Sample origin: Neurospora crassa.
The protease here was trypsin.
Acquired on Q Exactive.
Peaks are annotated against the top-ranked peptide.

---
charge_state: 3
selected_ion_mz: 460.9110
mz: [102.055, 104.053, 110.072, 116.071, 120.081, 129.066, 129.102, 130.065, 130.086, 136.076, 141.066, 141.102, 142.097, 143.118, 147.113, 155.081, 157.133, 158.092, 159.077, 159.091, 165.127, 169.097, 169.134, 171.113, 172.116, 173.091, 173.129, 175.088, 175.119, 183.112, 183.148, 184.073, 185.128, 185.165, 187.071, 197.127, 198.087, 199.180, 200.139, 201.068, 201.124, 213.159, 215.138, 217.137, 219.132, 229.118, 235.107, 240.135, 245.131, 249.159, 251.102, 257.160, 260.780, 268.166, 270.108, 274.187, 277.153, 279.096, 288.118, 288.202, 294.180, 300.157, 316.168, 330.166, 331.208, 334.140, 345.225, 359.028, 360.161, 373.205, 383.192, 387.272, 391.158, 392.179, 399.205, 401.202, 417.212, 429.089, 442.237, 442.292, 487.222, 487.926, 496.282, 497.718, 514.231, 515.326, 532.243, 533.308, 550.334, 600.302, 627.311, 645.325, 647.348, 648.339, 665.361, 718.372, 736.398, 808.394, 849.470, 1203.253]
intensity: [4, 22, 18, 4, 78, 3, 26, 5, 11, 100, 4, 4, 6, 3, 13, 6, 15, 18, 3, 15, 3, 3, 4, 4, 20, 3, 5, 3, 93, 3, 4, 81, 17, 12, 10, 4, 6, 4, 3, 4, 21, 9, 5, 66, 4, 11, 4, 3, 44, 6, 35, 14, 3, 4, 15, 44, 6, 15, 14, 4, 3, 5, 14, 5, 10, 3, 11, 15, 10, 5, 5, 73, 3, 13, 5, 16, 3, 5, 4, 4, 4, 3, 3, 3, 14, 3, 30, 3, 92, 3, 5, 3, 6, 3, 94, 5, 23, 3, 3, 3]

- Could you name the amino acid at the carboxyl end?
  R, that is, arginine.

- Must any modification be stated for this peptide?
  No modifications to list.

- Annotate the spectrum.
  y1 +R (175.119) | y2 +V (274.187) | y3 +L (387.272) | y4 +Y (550.334) | y5 +D (665.361) | y6 +A (736.398) | b2 +ML (245.131) | b3 +A (316.168) | b4 +T (417.212) | b5 +D (532.243) | b6 +L (645.325) | y1-17 (158.092) | y2-17 (257.160) | y4-17 (533.308) | y5-18 (647.348) | y5-17 (648.339) | b4-18 (399.205) | b5-18 (514.231) | b6-18 (627.311) | a2 (217.137) | AT-18 internal (155.081) | LA-28 internal (157.133) | AD-28 internal (159.077) | AT internal (173.091) | LA internal (185.128) | LV-28 internal (185.165) | AD internal (187.071) | DL-28 internal (201.124) | LV internal (213.159) | DL internal (229.118) | YL-28 internal (249.159) | DY-28 internal (251.102) | ATD-18 internal (270.108) | YL internal (277.153) | DY internal (279.096) | ATD internal (288.118) | DLA internal (300.157) | TDL internal (330.166) | DYL internal (392.179) | LATD internal (401.202) | imm M (104.053) | imm Y (136.076)

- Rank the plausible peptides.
  MLATDLADYLVR
Estimated probability: 99%

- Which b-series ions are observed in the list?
  b2, b3, b4, b5 and b6.